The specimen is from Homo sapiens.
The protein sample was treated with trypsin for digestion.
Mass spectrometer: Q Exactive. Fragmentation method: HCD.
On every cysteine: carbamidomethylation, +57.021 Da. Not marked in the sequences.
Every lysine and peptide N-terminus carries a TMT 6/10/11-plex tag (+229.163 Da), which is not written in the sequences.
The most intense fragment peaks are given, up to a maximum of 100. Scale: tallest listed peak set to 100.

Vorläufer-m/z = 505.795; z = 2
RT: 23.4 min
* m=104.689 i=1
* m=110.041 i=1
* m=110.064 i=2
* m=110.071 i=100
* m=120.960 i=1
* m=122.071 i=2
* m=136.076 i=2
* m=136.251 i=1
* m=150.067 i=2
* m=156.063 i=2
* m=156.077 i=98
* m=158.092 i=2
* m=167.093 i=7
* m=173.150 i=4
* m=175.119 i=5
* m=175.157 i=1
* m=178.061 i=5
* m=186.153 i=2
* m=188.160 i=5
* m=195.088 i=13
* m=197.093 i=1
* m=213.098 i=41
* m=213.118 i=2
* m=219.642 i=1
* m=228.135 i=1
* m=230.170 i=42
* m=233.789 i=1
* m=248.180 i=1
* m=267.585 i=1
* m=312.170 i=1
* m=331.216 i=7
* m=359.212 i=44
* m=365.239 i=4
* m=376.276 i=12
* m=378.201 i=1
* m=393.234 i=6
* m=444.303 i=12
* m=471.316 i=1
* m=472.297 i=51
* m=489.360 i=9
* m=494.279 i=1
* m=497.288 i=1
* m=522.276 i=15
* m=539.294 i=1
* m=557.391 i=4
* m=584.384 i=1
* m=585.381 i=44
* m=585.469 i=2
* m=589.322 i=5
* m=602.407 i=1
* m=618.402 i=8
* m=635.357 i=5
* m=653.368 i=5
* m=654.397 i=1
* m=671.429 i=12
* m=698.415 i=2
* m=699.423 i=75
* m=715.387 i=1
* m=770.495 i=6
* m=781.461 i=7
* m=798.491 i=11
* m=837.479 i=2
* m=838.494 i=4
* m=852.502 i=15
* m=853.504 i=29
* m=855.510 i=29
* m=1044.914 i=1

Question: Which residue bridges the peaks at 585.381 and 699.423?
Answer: gap=114.042; residue=asparagine (N); residue mass=114.043

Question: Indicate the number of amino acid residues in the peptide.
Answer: Residue count: 7.

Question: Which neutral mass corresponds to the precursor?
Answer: 1009.575 Da, where the mass equals 2 times (m/z − 1.00728).

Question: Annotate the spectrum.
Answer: 156.077 is y1, 213.098 is y2, 312.170 is y3, 539.294 is y5, 359.212 is b1, 472.297 is b2, 585.381 is b3, 699.423 is b4, 798.491 is b5, 855.510 is b6, 195.088 is y2-H2O, 635.357 is y6-NH3, 781.461 is b5-NH3, 838.494 is b6-NH3, 331.216 is a1, 444.303 is a2, 557.391 is a3, 671.429 is a4, 770.495 is a5, 228.135 is int(IN), 110.071 is immonium H, 230.170 is tag ion

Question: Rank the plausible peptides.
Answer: EIINVGH
Certainty: 95%

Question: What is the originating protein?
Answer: Carbonic anhydrase 1 (CA1, P00915), residues 59 to 65.

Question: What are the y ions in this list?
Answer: y1, y2, y3 and y5.